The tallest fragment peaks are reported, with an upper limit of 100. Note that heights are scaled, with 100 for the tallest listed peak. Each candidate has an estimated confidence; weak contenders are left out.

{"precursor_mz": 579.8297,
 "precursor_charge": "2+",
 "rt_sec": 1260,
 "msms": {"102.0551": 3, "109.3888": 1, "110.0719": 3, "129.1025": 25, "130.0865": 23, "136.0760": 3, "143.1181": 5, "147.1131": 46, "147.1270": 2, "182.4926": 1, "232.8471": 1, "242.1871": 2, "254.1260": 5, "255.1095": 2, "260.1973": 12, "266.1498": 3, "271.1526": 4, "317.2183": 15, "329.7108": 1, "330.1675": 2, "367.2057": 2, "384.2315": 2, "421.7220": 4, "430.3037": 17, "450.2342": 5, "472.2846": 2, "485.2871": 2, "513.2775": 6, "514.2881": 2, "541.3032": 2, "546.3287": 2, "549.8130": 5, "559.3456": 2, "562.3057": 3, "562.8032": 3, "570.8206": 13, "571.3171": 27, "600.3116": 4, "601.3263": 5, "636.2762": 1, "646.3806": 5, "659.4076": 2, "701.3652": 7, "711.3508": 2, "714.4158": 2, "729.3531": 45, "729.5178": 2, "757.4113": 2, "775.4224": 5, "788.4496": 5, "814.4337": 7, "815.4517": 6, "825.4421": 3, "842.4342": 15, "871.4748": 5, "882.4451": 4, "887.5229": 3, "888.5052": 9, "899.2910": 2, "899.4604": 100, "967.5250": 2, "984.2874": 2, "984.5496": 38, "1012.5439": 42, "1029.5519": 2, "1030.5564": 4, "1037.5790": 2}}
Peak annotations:
ion	m/z
y_1 +K	147.1131
y_2 +I	260.1973
y_3 +G	317.2183
y_4 +L	430.3037
y_5 +E	559.3456
y_6 +S	646.3806
y_7 +E	775.4224
y_8 +I	888.5052
b_2 +NR	271.1526
b_3 +I	384.2315
b_4 +E	513.2775
b_5 +S	600.3116
b_6 +E	729.3531
b_7 +L	842.4342
b_7 2+	421.7220
b_8 +G	899.4604
b_8 2+	450.2342
b_9 +I	1012.5439
y_1-H2O	129.1025
y_1-NH3	130.0865
y_2-H2O	242.1871
y_7-H2O	757.4113
y_8-NH3	871.4748
y_9-NH3 2+	514.2881
b_2-NH3	254.1260
b_3-NH3	367.2057
b_6-H2O	711.3508
a_4	485.2871
a_9	984.5496
prec-H2O 2+	570.8206
prec-NH3 2+	571.3171
int. IES	330.1675
imm E	102.0551
Possible sequences:
- NRIESELGIK, very high
Mods: none
Monoisotopic mass: 1157.6404 Da
Error: +3.8 ppm
Matched intensity: 83%
Bonds covered: 8 of 9
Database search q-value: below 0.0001
Neutral mass: 1157.645 Da
Probable second peptide in the scan: NGTVELLNTAK (2+), giving y_5 546.3287, y_6 659.4076, y_7 788.4496, y_8 887.5229

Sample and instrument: The study covers Nitratidesulfovibrio vulgaris str. Hildenborough and Methanococcus maripaludis S2. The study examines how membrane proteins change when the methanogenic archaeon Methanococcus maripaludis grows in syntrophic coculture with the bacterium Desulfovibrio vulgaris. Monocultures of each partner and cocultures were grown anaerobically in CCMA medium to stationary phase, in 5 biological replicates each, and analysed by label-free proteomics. Recorded for this sample: treatment: monoculture; material: whole cells; medium: CCMA medium, anaerobic, 37 °C; time: stationary phase. Digestion enzyme: trypsin. Instrument: Orbitrap Exploris 480, HCD.